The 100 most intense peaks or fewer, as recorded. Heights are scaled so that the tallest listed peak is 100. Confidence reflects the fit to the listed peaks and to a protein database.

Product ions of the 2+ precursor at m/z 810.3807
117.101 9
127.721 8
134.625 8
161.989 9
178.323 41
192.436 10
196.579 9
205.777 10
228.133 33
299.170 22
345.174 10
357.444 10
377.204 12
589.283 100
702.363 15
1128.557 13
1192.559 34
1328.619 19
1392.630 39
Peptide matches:
* VQAESQQM[Oxidation]IPDTEK (confidence 99%)
Modifications: oxidation on M8
Chemical formula: C66H110N18O27S
Theoretical neutral mass: 1618.7509 Da
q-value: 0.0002
Observed mass: 1618.747 Da
Stretches of unproven order: V1-Q2, S5-M8, T12-K14
Assignments:
228.133,b2
299.170,b3
377.204,y3
589.283,y5
702.363,y6
1128.557,b10
1192.559,y10
1392.630,y12

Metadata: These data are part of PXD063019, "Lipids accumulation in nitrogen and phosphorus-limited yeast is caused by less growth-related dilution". Species listed for the study: Yarrowia lipolytica and Rhodotorula toruloides. Recorded for this sample: strain: IFO0880; material: cells; method: label-free data-dependent acquisition, Orbitrap Fusion Lumos. Protein cleavage by trypsin. Fragmentation used: HCD.